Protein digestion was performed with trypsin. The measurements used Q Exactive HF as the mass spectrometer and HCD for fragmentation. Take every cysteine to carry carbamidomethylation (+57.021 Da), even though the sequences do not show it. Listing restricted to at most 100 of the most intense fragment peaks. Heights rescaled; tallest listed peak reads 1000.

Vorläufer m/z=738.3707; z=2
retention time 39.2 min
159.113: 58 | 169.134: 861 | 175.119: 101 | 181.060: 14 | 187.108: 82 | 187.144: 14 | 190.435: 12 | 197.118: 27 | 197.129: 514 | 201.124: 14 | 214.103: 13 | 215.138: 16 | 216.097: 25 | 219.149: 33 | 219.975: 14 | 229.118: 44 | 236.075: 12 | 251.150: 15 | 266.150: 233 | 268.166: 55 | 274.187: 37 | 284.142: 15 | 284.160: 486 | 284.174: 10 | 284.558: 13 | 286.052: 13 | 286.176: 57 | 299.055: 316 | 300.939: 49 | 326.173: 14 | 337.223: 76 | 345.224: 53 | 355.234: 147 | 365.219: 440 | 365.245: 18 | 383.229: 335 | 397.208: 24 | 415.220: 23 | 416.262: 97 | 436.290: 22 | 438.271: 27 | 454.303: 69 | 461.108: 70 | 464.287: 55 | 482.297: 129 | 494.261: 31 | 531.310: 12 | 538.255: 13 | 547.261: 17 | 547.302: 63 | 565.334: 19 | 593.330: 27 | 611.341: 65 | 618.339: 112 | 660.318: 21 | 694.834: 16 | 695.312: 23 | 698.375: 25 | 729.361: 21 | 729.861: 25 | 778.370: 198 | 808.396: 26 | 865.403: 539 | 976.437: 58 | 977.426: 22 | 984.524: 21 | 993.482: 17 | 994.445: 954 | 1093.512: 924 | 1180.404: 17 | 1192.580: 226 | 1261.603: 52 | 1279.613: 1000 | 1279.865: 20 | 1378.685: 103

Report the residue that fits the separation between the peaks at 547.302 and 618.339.
The residue matching the gap of 71.037 is alanine (A), residue mass 71.037.

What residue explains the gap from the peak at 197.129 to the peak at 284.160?
The gap is 87.031, which matches serine (S), residue mass 87.032.

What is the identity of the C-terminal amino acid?
Residue: arginine (R).

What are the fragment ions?
175.119 y1 +R, 274.187 y2 +V, 345.224 y3 +A, 416.262 y4 +A, 547.302 y5 +M, 618.339 y6 +A, 778.370 y7 +C, 865.403 y8 +S, 994.445 y9 +E, 1093.512 y10 +V, 547.261 y10(2+), 1192.580 y11 +V, 1279.613 y12 +S, 1378.685 y13 +V, 197.129 b2 +PV, 284.160 b3 +S, 383.229 b4 +V, 482.297 b5 +V, 611.341 b6 +E, 698.375 b7 +S, 976.437 y9-H2O, 977.426 y9-NH3, 538.255 y10-H2O(2+), 1261.603 y12-H2O, 266.150 b3-H2O, 365.219 b4-H2O, 464.287 b5-H2O, 593.330 b6-H2O, 169.134 a2, 355.234 a4, 454.303 a5, 729.361 prec-H2O(2+), 729.861 prec-NH3(2+), 159.113 VS-CO internal, 187.108 VS internal, 201.124 VE-CO internal, 229.118 VE internal, 268.166 VSV-H2O internal, 286.176 VSV internal, 415.220 SVVE internal

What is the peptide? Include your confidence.
PVSVVESCAMAAVR, probability 99%

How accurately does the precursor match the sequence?
A theoretical m/z of 738.3709 puts the error at -0.3 ppm.